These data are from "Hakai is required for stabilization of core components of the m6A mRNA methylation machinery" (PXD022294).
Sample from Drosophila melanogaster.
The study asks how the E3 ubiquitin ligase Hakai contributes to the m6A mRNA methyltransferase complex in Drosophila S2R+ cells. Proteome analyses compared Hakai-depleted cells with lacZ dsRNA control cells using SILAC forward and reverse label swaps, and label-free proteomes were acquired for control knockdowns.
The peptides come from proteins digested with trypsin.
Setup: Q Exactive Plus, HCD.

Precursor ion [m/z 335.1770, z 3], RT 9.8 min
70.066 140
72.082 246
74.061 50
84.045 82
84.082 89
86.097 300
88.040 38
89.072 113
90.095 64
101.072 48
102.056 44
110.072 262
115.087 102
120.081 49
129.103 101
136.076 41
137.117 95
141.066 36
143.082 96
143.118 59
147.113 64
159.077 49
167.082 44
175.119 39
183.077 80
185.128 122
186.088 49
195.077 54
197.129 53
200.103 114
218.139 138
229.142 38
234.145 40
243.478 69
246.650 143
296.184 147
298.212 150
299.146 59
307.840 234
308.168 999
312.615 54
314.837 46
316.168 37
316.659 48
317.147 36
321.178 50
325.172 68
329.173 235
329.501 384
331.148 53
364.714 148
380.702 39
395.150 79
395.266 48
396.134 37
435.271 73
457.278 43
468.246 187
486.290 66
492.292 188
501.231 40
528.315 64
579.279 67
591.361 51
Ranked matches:
1. QM[Oxidation]HVGHLR[Label:13C(6)15N(4)] - 99%
Modifications: oxidation on M2 and a heavy SILAC label on R8
Monoisotopic mass: 1002.5057 Da
Matched intensity: 42%
Taxon: Drosophila melanogaster
Precursor neutral mass: 1002.509 Da
Order taken from the database: Q1-M2
Fragment annotation: {"72.08": "Imm-V", "84.05": "Imm-Q-NH3", "86.10": "Imm-L/I", "101.07": "a1", "110.07": "Imm-H", "185.13": "y1", "218.14": "y3++", "243.48": "y6+++", "246.65": "y4++", "296.18": "y5++", "298.21": "y2", "329.17": "p-H2O+++", "329.50": "p-NH3+++", "364.71": "y6++", "395.15": "b3-H2O", "396.13": "b3-NH3", "435.27": "y3", "492.29": "y4", "591.36": "y5"}